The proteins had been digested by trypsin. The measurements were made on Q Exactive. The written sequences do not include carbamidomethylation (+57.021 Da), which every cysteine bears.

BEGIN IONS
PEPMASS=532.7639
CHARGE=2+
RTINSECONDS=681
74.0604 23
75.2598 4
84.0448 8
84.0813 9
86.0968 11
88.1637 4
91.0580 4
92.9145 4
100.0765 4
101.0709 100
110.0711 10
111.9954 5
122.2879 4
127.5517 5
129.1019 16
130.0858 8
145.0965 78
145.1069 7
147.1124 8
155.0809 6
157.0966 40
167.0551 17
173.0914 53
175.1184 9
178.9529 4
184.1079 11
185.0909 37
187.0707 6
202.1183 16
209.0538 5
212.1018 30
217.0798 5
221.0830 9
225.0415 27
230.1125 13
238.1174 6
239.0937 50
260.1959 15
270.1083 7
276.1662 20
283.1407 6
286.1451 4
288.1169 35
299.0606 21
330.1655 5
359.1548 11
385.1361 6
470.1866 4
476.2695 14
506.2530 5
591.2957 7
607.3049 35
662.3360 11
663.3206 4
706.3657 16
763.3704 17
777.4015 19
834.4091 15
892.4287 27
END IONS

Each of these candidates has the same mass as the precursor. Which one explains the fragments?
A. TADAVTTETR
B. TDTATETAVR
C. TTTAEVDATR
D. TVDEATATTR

Answer: A

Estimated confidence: almost certain
Fragment assignments:
74.06: a1
84.04: imm(E-H2O)
145.10: a2
155.08: b2-H2O
173.09: b2
175.12: y1
270.11: b3-H2O
276.17: y2
288.12: b3
359.15: b4
506.25: y4
607.30: y5
706.37: y6
777.40: y7
892.43: y8